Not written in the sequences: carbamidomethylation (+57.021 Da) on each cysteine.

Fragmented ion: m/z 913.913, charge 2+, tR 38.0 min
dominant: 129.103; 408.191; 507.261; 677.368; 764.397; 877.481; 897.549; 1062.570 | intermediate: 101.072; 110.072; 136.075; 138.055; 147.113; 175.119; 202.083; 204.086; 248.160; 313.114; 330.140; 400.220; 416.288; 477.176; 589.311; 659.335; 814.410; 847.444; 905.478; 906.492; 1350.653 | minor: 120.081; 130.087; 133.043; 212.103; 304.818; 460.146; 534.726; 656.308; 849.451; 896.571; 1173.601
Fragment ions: [(147.113, "y1"), (248.160, "y2"), (408.191, "y3"), (507.261, "y4"), (677.368, "y6"), (764.397, "y7"), (877.481, "y8"), (1062.570, "y10"), (1350.653, "y12"), (202.083, "b2"), (330.140, "b3"), (477.176, "b4"), (129.103, "y1-H2O"), (130.087, "y1-NH3"), (1173.601, "y11-NH3"), (313.114, "b3-NH3"), (460.146, "b4-NH3"), (101.072, "imm. Q"), (133.043, "imm. C(cam)")]
Suggested sequence: SNQM(ox)CQGQLSGIVCTK
ID confidence: almost certain, 99%
Chemical formula: C71H123N23O27S3; Share of listed intensity explained: 65%; Source protein: Fibrillin-1 (FBN1, P35555); Taxon: Homo sapiens

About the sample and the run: Material from Homo sapiens was analysed. Conditions of this sample: material: liver tissue; method: LC-MS/MS, Q Exactive HF. Fragmentation mode: HCD.